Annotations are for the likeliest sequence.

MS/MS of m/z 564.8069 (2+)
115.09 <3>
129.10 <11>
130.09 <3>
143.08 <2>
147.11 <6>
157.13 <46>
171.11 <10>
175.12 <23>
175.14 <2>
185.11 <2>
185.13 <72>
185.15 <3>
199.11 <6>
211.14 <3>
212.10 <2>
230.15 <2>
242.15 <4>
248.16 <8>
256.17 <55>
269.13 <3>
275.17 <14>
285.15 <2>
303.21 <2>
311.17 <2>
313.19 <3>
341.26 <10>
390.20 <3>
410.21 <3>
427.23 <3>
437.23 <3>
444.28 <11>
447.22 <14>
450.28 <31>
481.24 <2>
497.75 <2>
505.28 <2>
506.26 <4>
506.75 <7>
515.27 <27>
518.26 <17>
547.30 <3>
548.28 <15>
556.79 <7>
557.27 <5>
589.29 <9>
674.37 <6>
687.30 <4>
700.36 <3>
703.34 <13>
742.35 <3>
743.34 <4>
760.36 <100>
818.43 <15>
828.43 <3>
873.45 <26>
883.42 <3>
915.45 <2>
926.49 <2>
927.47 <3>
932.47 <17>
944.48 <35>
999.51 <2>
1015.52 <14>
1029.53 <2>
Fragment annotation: 147.11 = y1+, 275.17 = y3+, 390.20 = y4+, 447.22 = y5+, 518.26 = y6+, 589.29 = y7+, 703.34 = y8+, 760.36 = y9+, 873.45 = y10+, 437.23 = y10++, 944.48 = y11+, 1015.52 = y12+, 185.13 = b2+, 256.17 = b3+, 129.10 = y1-H2O+, 130.09 = y1-NH3+, 742.35 = y9-H2O+, 743.34 = y9-NH3+, 927.47 = y11-NH3+, 157.13 = a2+, 115.09 = int AA-CO, 143.08 = int AA, 171.11 = int IG, 242.15 = int AIG, 285.15 = int IGN, 313.19 = int AAIG
Hits:
- IAAIGNAAGDGAK (99%)
Mods: none
Formula: C47H81N15O17
Calculated monoisotopic mass: 1127.5935 Da
Precursor mass error: +5.1 ppm
Matched intensity: 65%
Bonds covered: 11 of 12
Precursor neutral mass: 1127.599 Da
Order not fixed by the main ion series: G11-A12

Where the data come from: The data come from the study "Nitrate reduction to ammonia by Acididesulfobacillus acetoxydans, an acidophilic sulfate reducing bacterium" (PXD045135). The origin of the sample is Acididesulfobacillus acetoxydans. The sample: strain: DSM 29876; material: cells; medium: anoxic basal medium with glycerol and yeast extract; time: mid-exponential phase; treatment: sulfate as electron acceptor (20 mM sulfate). The digesting enzyme was trypsin. Spectra from Orbitrap Exploris 480, fragmentation method HCD.